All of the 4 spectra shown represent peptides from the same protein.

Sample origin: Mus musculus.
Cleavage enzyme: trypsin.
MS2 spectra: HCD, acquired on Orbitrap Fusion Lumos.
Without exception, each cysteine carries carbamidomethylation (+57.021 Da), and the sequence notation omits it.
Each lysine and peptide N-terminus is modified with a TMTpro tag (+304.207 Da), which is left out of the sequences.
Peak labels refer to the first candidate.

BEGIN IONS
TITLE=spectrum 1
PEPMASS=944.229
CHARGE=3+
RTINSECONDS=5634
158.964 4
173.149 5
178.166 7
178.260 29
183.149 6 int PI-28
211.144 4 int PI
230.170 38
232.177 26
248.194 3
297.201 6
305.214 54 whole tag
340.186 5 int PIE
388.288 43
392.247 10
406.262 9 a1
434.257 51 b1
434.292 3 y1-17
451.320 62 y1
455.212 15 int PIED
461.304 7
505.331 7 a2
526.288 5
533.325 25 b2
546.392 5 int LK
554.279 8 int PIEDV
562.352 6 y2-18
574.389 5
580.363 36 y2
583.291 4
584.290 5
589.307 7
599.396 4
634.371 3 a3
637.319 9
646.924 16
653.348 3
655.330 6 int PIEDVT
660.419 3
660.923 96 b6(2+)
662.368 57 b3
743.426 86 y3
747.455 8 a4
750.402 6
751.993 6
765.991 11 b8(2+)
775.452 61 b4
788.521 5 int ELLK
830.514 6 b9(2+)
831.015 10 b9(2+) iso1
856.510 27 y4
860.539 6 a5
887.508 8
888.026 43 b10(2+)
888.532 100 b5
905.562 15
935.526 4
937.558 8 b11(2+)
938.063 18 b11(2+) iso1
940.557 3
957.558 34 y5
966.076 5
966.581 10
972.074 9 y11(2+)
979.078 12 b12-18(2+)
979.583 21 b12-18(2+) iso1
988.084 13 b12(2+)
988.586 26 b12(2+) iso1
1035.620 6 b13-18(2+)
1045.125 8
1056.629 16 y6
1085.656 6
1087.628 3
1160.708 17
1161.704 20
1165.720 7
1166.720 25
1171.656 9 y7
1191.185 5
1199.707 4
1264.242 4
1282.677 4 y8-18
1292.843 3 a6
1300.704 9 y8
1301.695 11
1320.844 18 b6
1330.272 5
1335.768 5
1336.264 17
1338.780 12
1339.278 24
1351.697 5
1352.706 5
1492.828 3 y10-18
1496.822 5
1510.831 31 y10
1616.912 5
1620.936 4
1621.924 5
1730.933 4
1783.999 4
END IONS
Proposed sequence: EVELLKPIEDVTIYEK (confidence 0.99)

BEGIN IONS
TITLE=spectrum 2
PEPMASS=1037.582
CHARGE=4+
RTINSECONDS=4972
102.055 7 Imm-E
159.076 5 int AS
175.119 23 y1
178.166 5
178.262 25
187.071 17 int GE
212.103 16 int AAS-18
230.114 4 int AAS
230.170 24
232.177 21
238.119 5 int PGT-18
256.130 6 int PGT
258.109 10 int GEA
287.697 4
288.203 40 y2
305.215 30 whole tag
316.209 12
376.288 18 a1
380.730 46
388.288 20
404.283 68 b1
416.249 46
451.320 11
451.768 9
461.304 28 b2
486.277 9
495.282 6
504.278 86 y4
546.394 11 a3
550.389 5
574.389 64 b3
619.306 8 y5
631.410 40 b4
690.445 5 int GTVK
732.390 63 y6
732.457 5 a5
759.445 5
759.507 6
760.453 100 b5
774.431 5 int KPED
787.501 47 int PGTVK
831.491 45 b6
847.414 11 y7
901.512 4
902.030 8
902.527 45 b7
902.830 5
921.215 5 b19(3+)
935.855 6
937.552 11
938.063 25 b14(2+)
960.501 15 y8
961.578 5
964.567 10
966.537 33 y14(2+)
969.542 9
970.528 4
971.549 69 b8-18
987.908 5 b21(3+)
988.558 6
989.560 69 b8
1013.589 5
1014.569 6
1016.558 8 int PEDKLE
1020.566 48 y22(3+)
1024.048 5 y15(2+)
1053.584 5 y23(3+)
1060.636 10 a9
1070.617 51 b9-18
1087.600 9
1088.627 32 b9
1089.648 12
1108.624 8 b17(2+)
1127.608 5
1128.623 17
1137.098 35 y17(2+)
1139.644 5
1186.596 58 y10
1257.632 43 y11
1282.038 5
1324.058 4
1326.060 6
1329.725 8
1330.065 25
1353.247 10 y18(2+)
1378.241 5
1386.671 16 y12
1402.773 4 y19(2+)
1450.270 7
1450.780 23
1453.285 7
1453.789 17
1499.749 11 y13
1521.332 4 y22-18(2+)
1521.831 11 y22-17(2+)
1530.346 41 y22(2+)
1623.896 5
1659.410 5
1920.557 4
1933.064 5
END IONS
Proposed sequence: VGLGEAASVPGTVKPEDKLEAPELDLDSELR (confidence 0.99)

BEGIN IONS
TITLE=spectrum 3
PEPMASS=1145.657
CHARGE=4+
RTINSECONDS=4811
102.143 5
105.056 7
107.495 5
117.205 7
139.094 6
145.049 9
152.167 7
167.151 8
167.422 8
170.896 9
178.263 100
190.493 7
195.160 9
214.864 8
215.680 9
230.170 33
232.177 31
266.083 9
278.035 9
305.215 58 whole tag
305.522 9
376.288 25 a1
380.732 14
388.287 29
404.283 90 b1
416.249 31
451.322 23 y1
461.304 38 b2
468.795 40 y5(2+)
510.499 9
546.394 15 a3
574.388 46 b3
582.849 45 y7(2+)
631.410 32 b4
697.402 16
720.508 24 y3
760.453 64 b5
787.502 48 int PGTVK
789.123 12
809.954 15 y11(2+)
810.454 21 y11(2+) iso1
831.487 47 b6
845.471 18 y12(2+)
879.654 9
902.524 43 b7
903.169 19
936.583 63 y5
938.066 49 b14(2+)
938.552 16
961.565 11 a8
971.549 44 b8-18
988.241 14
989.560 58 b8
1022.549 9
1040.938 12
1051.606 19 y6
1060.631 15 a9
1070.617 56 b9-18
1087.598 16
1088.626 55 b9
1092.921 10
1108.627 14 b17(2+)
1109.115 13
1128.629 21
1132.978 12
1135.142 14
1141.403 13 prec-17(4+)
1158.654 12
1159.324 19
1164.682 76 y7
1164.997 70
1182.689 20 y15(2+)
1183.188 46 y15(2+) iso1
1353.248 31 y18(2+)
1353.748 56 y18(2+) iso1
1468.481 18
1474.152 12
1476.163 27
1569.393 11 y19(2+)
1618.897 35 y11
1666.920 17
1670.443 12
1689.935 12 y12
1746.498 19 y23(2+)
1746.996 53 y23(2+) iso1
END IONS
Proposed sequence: VGLGEAASVPGTVKPEDKLEAPELDLDSELRK (confidence 0.99)

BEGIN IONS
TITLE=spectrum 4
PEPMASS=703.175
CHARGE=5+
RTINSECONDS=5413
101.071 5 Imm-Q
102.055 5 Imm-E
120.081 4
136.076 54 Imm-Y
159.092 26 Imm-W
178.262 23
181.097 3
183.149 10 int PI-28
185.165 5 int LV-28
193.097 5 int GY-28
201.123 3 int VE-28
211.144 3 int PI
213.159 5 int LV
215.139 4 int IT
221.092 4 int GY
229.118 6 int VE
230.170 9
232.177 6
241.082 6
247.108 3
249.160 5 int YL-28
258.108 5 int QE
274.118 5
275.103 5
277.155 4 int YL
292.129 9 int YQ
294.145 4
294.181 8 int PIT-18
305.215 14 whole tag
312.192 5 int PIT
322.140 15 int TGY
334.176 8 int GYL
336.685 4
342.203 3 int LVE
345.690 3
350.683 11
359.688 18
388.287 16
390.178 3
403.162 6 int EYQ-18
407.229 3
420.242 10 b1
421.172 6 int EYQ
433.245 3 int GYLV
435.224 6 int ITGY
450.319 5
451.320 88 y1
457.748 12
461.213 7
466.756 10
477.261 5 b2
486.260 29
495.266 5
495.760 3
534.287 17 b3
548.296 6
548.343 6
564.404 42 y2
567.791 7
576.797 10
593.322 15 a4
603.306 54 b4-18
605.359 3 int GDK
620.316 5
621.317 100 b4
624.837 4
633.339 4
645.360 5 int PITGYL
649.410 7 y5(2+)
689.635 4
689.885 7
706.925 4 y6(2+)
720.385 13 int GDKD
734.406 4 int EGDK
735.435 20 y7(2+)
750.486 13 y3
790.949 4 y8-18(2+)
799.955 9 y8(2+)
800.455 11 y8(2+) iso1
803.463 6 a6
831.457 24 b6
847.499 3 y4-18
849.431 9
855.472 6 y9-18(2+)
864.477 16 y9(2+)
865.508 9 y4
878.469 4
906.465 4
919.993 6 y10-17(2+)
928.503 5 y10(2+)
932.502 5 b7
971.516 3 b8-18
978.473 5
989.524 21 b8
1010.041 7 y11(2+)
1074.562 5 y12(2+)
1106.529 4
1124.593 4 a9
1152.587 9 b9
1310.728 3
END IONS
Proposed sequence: DGGSPITGYLVEYQEEGDKDWIK (confidence 0.99)

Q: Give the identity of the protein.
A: Titin (Ttn, A2ASS6).